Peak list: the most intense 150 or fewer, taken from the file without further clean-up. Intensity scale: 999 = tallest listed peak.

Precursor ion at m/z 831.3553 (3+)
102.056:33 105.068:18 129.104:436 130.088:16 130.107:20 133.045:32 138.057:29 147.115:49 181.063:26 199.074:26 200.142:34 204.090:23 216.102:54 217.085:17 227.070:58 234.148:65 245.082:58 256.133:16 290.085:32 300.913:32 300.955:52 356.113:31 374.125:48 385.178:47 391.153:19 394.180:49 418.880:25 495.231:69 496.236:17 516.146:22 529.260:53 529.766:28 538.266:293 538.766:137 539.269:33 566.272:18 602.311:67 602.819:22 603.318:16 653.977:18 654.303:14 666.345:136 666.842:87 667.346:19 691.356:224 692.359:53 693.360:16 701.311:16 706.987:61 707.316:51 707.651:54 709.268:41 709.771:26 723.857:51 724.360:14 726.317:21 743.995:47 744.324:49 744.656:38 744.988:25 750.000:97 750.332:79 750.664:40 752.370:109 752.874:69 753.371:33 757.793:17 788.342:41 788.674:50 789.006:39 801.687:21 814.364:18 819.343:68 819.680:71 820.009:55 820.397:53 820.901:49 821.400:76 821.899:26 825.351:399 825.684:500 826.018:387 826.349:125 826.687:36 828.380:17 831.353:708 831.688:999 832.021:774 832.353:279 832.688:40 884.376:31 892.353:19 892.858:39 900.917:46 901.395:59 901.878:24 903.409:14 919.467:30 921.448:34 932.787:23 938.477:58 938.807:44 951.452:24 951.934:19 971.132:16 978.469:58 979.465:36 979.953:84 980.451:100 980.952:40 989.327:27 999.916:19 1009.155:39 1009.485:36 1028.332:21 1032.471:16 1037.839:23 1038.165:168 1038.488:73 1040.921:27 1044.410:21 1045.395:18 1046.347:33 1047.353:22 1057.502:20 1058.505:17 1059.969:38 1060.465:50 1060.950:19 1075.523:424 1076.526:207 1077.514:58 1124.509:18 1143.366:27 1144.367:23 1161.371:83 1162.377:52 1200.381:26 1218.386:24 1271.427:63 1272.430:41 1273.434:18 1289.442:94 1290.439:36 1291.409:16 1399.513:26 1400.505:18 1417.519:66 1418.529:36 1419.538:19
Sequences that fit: {"EDEC[Carbamidomethyl]GTC[Carbamidomethyl]HGN[Deamidated]GAKPGTEPVTC[Carbamidomethyl]SK": 0.99}
PTMs: carbamidomethylation on C4, carbamidomethylation on C7, deamidation on N10 and carbamidomethylation on C21
Formula: C97H154N30O41S3
Monoisotopic mass: 2491.0050 Da
Error: +15.7 ppm
Backbone bonds with an ion: 19 of 22
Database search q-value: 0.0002
From protein: Chaperone protein DnaJ (dnaJ, A0A2R7ZZS2)
Residues: 152-174
Residues whose order the peaks leave open: G5-T6, C7-H8, P18-V19
Peak annotations: a1 at 102.056, y1-H2O at 129.104, y1-NH3 at 130.088, y1-H2O iso1 at 130.107, imm. C(cam) at 133.045, y1 at 147.115, internal AK at 200.142, a2 at 217.085, b2-H2O at 227.070, y2 at 234.148, b2 at 245.082, internal PGT at 256.133, internal EC[Carbamidomethyl] at 290.085, b3-H2O at 356.113, b3 at 374.125, internal PGTE at 385.178, y3 at 394.180, y4 at 495.231, y4 iso1 at 496.236, b4-H2O at 516.146, y10-H2O^2 at 529.260, y10-H2O^2 iso1 at 529.766, y10^2 at 538.266, y10^2 iso1 at 538.766, y10^2 iso2 at 539.269, y11^2 at 602.311, y13^2 at 666.345, y13^2 iso1 at 666.842, y13^2 iso2 at 667.346, y6 at 691.356, y6 iso1 at 692.359, y6 iso2 at 693.360, b13^2 at 709.268, b13^2 iso1 at 709.771, y14^2 at 723.857, y14^2 iso1 at 724.360, y21^3 at 750.000, y21^3 iso1 at 750.332, y21^3 iso2 at 750.664, y15^2 at 752.370, y15^2 iso1 at 752.874, y15^2 iso2 at 753.371, b14^2 at 757.793, y22^3 at 788.342, y22^3 iso1 at 788.674, y22^3 iso2 at 789.006, y7 at 820.397, precursor-H2O^3 at 825.351, precursor-H2O^3 iso1 at 825.684, precursor-H2O^3 iso2 at 826.018, precursor-H2O^3 iso3 at 826.349, precursor^3 at 831.353, precursor^3 iso1 at 831.688, precursor^3 iso2 at 832.021, precursor^3 iso3 at 832.353, b17-H2O^2 at 892.353, b17-H2O^2 iso1 at 892.858, y17^2 at 900.917, y8 at 921.448, y9 at 978.469, y9 iso1 at 979.465, y19^2 at 979.953, y19^2 iso1 at 980.451, y19^2 iso2 at 980.952, b8 at 989.327, b9-H2O at 1028.332, b9 at 1046.347, b9 iso1 at 1047.353, y10-H2O at 1057.502, y10-H2O iso1 at 1058.505, y20^2 at 1059.969, y20^2 iso1 at 1060.465, y10 at 1075.523, y10 iso1 at 1076.526, b10-H2O at 1143.366, b10-H2O iso1 at 1144.367, b10 at 1161.371, b10 iso1 at 1162.377, b11-H2O at 1200.381, b11 at 1218.386, b12-H2O at 1271.427, b12-H2O iso1 at 1272.430, b12-H2O iso2 at 1273.434, b12 at 1289.442, b12 iso1 at 1290.439, b13-H2O at 1399.513, b13-H2O iso1 at 1400.505, b13 at 1417.519, b13 iso1 at 1418.529, b13 iso2 at 1419.538

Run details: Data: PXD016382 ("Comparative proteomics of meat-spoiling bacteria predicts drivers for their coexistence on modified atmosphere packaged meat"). The sample: material: bacterial cells; medium: meat simulation medium; time: exponential growth phase. The protein sample was treated with trypsin for digestion. The instrument in this experiment was Q Exactive HF-X; ions were fragmented by HCD.